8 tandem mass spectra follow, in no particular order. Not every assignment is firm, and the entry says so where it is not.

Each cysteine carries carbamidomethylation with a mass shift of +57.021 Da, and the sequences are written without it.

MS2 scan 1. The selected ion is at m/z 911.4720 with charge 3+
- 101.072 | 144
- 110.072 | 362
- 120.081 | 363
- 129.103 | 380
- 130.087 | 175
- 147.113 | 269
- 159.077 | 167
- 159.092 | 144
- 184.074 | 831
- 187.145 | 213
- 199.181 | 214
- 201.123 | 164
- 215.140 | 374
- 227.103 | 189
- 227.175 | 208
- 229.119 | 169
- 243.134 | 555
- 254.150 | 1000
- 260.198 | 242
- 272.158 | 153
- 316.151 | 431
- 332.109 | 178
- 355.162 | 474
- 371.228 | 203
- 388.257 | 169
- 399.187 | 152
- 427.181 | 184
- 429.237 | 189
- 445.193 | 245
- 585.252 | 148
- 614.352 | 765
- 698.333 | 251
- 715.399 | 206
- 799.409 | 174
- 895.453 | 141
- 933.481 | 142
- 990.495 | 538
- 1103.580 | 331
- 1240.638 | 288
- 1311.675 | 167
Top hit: GTLESDLILSTFAAAHLGSMTPEQLK selected as M+2 (prob. 90%)
Marked peaks: 254.150 is b3-H2O, 614.352 is y5, 243.134 is internal LE, 990.495 is y9, 355.162 is internal PEQ, 316.151 is internal SDL, 129.103 is y1-H2O, 215.140 is internal TL, 120.081 is F immonium, 110.072 is H immonium, 1103.580 is y10, 1240.638 is y11, 147.113 is y1, 698.333 is b7-H2O, 445.193 is internal LESD, 260.198 is y2, 199.181 is internal LI-CO, 187.145 is internal TL-CO, 227.175 is internal LI, 715.399 is y6, 371.228 is y3-NH3, 227.103 is internal PE, 429.237 is internal SDLI, 332.109 is internal ESD, 130.087 is y1-NH3, 229.119 is internal DL, 388.257 is y3, 159.077 is b2, 1311.675 is y12, 201.123 is internal LS, 272.158 is b3, 585.252 is b6-H2O, 101.072 is Q immonium, 933.481 is y8

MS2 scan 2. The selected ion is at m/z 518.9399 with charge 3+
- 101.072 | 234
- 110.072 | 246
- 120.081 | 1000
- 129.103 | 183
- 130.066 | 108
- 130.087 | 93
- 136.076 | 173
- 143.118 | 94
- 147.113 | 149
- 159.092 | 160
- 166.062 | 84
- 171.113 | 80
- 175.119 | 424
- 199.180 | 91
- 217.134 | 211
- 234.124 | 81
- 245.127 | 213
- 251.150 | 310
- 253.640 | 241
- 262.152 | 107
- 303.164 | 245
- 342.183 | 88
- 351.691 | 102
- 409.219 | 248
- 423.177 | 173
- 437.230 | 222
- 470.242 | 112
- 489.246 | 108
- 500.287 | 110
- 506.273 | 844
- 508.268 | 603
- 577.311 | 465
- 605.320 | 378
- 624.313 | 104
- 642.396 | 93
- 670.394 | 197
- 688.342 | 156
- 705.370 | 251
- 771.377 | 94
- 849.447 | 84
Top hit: IHWAPPFQAPFSR selected as M+1 (prob. 99%)
Marked peaks: 120.081 is F immonium, 506.273 is y4, 508.268 is b4, 577.311 is y5, 175.119 is y1, 605.320 is b5, 251.150 is b2, 705.370 is y6, 409.219 is y3, 110.072 is H immonium, 303.164 is b5^2+, 253.640 is y4^2+, 101.072 is Q immonium, 437.230 is b3, 245.127 is y2-NH3, 159.092 is W immonium, 688.342 is y6-NH3, 470.242 is internal PPFQ, 262.152 is y2, 351.691 is b6^2+, 342.183 is internal PPF, 849.447 is b7

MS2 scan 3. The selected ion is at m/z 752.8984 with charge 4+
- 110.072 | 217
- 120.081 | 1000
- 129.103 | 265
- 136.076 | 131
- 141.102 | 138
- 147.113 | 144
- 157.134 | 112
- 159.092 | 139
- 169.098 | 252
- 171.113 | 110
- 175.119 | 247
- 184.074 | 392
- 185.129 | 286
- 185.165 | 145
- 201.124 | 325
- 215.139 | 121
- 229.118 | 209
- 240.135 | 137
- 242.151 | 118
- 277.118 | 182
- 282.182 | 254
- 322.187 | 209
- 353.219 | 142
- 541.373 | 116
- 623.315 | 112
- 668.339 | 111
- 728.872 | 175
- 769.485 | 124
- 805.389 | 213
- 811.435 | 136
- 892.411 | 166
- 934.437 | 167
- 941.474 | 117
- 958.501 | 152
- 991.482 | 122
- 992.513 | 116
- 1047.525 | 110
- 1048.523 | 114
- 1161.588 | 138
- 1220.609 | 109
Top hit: LVGNNALEFVAAPALAPPTAVVDQELMEK selected as M+1 (prob. 85%)
Marked peaks: 120.081 is F immonium, 129.103 is y1-H2O, 282.182 is internal PAL, 728.872 is y13^2+, 892.411 is y7, 958.501 is b9, 185.165 is a2, 147.113 is y1, 353.219 is internal APAL, 1161.588 is y10, 240.135 is internal AAP, 811.435 is b8, 991.482 is y8, 242.151 is internal VAA, 941.474 is b9-NH3, 623.315 is y11-NH3^2+

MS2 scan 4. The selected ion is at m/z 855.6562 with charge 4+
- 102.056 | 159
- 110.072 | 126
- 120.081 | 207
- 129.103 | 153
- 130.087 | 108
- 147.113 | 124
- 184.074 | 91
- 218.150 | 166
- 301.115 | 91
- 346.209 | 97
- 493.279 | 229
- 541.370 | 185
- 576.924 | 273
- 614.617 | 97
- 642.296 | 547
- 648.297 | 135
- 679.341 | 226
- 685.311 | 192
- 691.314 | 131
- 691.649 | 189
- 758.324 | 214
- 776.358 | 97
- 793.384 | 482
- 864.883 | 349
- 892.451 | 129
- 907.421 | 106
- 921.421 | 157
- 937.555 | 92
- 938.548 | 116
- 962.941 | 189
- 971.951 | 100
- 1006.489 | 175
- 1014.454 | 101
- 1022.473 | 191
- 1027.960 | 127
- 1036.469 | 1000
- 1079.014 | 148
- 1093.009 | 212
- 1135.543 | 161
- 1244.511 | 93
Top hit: LRDCNGEFHDRDVNLTEIVENVNGEFQAK selected as M+1 (prob. 99%)
Marked peaks: 1036.469 is b17^2+, 793.384 is y7, 864.883 is b14^2+, 576.924 is b14^3+, 493.279 is y4, 679.341 is y6, 758.324 is b12^2+, 1093.009 is b18^2+, 120.081 is F immonium, 691.649 is b17^3+ M+1, 962.941 is b16-H2O^2+, 1006.489 is y9, 218.150 is y2, 1135.543 is y10, 102.056 is E immonium, 921.421 is b15^2+, 129.103 is y1-H2O, 648.297 is b16^3+, 691.314 is b17^3+, 892.451 is y8, 1027.960 is b17-NH3^2+, 110.072 is H immonium, 147.113 is y1, 130.087 is y1-NH3, 971.951 is b16^2+, 776.358 is y7-NH3, 614.617 is b15^3+, 346.209 is y3, 1244.511 is b10, 301.115 is internal NGE

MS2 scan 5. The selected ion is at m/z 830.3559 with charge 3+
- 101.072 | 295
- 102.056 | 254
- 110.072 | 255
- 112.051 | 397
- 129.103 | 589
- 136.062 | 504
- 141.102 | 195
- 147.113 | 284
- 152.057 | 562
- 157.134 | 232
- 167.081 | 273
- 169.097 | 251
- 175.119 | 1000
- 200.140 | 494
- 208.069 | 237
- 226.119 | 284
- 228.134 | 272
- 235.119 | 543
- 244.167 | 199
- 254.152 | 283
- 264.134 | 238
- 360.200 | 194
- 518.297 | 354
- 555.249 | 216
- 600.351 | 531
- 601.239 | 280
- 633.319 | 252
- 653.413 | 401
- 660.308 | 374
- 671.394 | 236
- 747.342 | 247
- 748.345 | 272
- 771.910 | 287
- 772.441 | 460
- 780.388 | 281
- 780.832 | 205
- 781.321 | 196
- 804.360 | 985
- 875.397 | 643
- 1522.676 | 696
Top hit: NLQLHTS[Phospho]QTS[Phospho]ETLAGSGGGEGGAR selected as M+1 (prob. 15%) or NLQLHT[Phospho]S[Phospho]QTSETLAGSGGGEGGAR selected as M+1 (prob. 15%) or NLQLHT[Phospho]SQTS[Phospho]ETLAGSGGGEGGAR selected as M+1 (prob. 10%) or NLQLHTS[Phospho]QT[Phospho]SETLAGSGGGEGGAR selected as M+1 (prob. 10%)
Marked peaks (first sequence): 175.119 is y1, 804.360 is y10, 875.397 is y11, 200.140 is a2, 660.308 is y8, 101.072 is Q immonium, 228.134 is b2, 748.345 is y9 M+1, 110.072 is H immonium, 102.056 is E immonium, 747.342 is y9, 360.200 is y4

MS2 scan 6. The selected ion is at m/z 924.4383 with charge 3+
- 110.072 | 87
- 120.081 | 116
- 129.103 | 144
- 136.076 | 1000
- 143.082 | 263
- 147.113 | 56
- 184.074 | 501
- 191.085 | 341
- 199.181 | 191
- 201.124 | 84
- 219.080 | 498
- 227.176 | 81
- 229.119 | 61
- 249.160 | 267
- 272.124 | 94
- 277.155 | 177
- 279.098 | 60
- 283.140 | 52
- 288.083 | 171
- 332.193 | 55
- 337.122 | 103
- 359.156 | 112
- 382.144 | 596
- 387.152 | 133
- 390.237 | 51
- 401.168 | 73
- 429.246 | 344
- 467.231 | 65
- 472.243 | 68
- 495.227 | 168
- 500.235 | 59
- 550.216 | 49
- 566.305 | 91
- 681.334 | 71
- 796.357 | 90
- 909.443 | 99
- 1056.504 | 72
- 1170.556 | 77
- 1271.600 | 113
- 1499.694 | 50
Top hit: SMYIIIDDGVYDITNFLDDHPGGAK selected as M+2 (prob. 99%)
Marked peaks: 136.076 is Y immonium, 382.144 is b3, 219.080 is b2, 429.246 is y5, 191.085 is a2, 249.160 is internal YI-CO, 199.181 is internal II-CO, 277.155 is internal YI, 288.083 is internal DDG, 495.227 is b4, 129.103 is y1-H2O, 387.152 is internal DDGV, 120.081 is F immonium, 1271.600 is y12, 909.443 is y9, 272.124 is internal DGV, 566.305 is y6, 796.357 is y8, 110.072 is H immonium, 201.124 is y2-NH3, 227.176 is internal II, 1170.556 is y11, 401.168 is internal IDDG, 1056.504 is y10, 681.334 is y7, 467.231 is a4, 229.119 is internal ID, 279.098 is internal YD, 147.113 is y1, 332.193 is y4, 283.140 is internal PGGA, 390.237 is internal YII

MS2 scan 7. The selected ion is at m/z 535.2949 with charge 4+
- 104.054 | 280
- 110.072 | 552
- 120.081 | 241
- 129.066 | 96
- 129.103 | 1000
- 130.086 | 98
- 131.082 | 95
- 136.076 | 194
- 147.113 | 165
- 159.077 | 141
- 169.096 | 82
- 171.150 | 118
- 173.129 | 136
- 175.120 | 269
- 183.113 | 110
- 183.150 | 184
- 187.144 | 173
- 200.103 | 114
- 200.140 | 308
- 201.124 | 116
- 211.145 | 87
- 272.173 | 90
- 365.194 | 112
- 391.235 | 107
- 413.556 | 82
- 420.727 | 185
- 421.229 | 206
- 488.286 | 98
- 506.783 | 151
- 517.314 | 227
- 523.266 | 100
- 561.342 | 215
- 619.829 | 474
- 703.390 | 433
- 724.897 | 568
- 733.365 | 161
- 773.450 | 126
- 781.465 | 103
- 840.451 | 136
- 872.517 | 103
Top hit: TGMTVAKPLPEGEEGVRIPR selected as M+1 (prob. 90%)
Marked peaks: 724.897 is y13^2+, 619.829 is y11^2+, 104.054 is M immonium, 175.120 is y1, 506.783 is y9^2+, 159.077 is b2, 131.082 is a2, 272.173 is y2, 413.556 is y11^3+

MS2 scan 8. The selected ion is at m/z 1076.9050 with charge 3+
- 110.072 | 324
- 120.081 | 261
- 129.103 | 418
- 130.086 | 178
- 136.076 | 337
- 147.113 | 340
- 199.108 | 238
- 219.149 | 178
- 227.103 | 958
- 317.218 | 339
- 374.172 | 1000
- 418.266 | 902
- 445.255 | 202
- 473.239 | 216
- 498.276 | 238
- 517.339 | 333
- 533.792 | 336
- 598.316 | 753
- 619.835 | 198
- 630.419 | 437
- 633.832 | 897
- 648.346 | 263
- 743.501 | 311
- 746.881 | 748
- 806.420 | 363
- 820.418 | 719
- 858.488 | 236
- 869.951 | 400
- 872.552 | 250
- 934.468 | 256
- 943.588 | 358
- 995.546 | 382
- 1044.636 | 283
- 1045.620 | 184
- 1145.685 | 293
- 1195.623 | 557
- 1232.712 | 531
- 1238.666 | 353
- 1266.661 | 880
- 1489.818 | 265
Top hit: TDKFRPIHAEAPEFVEQSTTAEILVTGIK selected as M+1 (prob. 99%)
Marked peaks: 374.172 is internal PEF, 227.103 is internal PE, 418.266 is y4, 633.832 is b11^2+, 1266.661 is b11, 598.316 is b10^2+, 746.881 is b13^2+, 820.418 is b14^2+, 1195.623 is b10, 1232.712 is y12, 630.419 is y6, 129.103 is y1-H2O, 869.951 is b15^2+, 995.546 is b8, 943.588 is y9, 1238.666 is a11, 147.113 is y1, 317.218 is y3, 533.792 is b9^2+, 517.339 is y5, 110.072 is H immonium, 743.501 is y7, 1145.685 is y11, 1044.636 is y10, 1489.818 is y14, 648.346 is b5, 120.081 is F immonium, 934.468 is b16^2+, 872.552 is y8, 199.108 is internal PE-CO, 498.276 is b8^2+, 858.488 is b7, 473.239 is internal PEFV, 130.086 is y1-NH3

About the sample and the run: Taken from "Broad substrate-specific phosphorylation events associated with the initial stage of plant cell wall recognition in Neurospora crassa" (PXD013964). In terms of species, the sample is from Neurospora crassa. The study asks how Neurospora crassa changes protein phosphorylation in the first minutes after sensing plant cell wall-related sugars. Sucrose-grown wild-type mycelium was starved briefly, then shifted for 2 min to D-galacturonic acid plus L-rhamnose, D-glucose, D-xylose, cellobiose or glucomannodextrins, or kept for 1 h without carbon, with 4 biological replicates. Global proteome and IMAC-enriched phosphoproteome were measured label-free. Protease for the digest: trypsin. The data come from Q Exactive.